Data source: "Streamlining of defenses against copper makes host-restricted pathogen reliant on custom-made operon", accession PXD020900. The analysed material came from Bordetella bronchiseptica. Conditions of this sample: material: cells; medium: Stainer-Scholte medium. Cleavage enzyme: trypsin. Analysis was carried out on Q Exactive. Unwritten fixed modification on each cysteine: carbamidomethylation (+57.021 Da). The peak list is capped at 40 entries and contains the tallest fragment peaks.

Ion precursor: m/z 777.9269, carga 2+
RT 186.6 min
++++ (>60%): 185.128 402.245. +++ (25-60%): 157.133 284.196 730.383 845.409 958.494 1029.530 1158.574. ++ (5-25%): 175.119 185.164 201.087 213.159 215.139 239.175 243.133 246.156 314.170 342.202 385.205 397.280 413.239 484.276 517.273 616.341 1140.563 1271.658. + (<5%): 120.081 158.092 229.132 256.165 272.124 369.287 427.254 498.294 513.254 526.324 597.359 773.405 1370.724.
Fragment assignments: b2 185.128 | y4 402.245 | b3 284.196 | y10 1029.530 | a2 157.133 | y11 1158.574 | y8 845.409 | y7 730.383 | y9 958.494 | y12 1271.658 | int(LV-28) 185.164 | int(IEA) 314.170 | y1 175.119 | int(LV) 213.159 | int(IE) 243.133 | y5 517.273 | y2 246.156 | int(VIEA) 413.239 | y11-18 1140.563 | int(VIE) 342.202 | int(IE-28) 215.139 | b4 397.280 | y6 616.341 | int(EA) 201.087 | b6 597.359 | y13 1370.724 | y2-17 229.132 | b5 526.324 | int(IEAL) 427.254 | int(VDG) 272.124 | a4 369.287 | y1-17 158.092
First choice: ALVIEALDNVDGVAR, secure
Modified residues: none
Chemical formula: C67H115N19O23
Precursor mass error: -1.3 ppm
Intensity explained: 94%
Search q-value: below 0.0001
Taxon: Bordetella bronchiseptica